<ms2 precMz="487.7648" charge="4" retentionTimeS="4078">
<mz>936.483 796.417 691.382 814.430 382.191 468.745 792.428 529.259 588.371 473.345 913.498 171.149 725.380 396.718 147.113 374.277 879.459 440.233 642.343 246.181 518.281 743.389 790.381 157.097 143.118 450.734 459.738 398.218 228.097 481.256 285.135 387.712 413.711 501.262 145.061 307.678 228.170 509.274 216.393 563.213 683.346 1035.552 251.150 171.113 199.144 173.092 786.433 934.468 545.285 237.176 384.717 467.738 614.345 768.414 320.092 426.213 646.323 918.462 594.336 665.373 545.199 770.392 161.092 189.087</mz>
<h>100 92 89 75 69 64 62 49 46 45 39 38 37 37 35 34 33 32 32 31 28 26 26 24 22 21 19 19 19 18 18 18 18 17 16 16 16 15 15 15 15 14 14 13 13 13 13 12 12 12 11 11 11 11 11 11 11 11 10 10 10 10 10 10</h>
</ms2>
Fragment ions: 147.113 y1+ | 246.181 y2+ | 374.277 y3+ | 473.345 y4+ | 237.176 y4++ | 588.371 y5+ | 691.382 y6+ | 792.428 y7+ | 396.718 y7++ | 879.459 y8+ | 440.233 y8++ | 936.483 y9+ | 468.745 y9++ | 1035.552 y10+ | 518.281 y10++ | 382.191 b3+ | 529.259 b4+ | 642.343 b5+ | 743.389 b6+ | 814.430 b7+ | 913.498 b8+ | 228.170 y2-H2O+ | 387.712 y7-H2O++ | 459.738 y9-H2O++ | 509.274 y10-H2O++ | 725.380 b6-H2O+ | 796.417 b7-H2O+ | 501.262 a4+ | 614.345 a5+ | 786.433 a7+ | 143.118 AV-CO internal | 145.061 GS internal | 157.097 VG internal | 161.092 ST-CO internal | 171.113 AV internal | 171.149 VV-CO internal | 173.092 TA internal | 189.087 ST internal | 199.144 VV internal | 251.150 LH internal | 285.135 HF internal | 320.092 TCD internal | 398.218 LHF internal
Assignment: MLHFLTAVVGSTCDVKVK (almost certain)
Modifications: none; Molecular formula: C87H146N22O24S2; Precursor mass error: -1.1 ppm; Intensity explained: 83%; Bond coverage: 15 of 17; Taxon: Mus musculus

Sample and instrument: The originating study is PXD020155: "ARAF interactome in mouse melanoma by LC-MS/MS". Material from Mus musculus was analysed. The protein sample was treated with trypsin for digestion. The instrument was Q Exactive HF-X, and the fragmentation method was HCD.